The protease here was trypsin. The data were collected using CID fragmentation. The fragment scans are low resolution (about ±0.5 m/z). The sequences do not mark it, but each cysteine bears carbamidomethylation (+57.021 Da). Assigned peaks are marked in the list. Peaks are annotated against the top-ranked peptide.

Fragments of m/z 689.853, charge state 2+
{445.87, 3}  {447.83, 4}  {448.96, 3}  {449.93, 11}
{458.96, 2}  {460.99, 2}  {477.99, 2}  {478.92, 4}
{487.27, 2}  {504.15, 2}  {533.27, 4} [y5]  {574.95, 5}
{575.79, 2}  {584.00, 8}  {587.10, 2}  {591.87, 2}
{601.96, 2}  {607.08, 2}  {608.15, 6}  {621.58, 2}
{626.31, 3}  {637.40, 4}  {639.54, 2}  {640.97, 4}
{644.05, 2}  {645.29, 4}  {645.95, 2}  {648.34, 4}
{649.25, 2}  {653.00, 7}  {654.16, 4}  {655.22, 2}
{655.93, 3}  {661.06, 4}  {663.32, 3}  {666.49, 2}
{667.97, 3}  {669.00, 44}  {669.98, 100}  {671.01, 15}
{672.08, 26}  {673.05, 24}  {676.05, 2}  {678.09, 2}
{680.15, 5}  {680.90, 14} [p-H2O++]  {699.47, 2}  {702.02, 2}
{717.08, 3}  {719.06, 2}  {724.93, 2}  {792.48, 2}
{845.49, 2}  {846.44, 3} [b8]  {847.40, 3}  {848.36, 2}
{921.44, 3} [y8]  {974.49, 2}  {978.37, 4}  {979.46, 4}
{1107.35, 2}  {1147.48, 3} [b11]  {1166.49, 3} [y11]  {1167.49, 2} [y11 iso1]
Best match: IVSGTEVCTTVGR [strong]
Mods: only the fixed ones | Theoretical neutral mass: 1377.6922 Da | Bond coverage: 4 of 12 | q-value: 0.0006 | Precursor neutral mass: 1377.691 Da | Stretches of unproven order: I1-V2, S3-T5, E6-C8, T9-V11, G12-R13